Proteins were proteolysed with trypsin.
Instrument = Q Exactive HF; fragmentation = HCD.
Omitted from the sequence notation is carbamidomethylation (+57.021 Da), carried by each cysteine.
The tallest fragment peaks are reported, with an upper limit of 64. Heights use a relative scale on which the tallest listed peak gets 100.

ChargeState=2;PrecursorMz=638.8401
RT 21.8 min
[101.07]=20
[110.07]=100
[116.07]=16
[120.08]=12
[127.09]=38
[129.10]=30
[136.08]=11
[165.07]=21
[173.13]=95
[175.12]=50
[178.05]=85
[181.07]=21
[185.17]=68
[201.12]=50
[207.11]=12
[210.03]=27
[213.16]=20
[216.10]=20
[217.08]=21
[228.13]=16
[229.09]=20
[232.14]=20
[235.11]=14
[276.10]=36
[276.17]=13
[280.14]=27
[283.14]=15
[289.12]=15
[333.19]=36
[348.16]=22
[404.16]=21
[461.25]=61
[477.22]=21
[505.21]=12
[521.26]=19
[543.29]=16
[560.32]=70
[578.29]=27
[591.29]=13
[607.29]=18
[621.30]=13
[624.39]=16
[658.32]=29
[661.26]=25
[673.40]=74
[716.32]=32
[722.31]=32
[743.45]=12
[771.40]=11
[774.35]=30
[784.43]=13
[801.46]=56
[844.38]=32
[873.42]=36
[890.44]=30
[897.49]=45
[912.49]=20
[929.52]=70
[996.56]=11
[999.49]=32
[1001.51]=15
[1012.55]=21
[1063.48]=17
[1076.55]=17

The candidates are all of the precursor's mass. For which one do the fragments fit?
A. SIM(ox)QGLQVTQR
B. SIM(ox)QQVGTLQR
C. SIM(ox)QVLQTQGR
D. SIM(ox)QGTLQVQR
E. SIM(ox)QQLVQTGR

Candidate E: SIM(ox)QQLVQTGR. b and y ions with a match: 6 for A, 7 for B, 8 for C, 6 for D and 11 for E.

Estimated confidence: very high, 99%
Peak assignments: 173.13 -> a2, 673.40 -> y6, 560.32 -> y5, 929.52 -> y8, 461.25 -> y4, 801.46 -> y7, 175.12 -> y1, 201.12 -> b2, 333.19 -> y3, 348.16 -> b3, 404.16 -> int. M(ox)QQ, 1012.55 -> y9-CH4SO, 912.49 -> y8-NH3, 232.14 -> y2, 101.07 -> imm Q, 1076.55 -> y9, 543.29 -> y5-NH3, 784.43 -> y7-NH3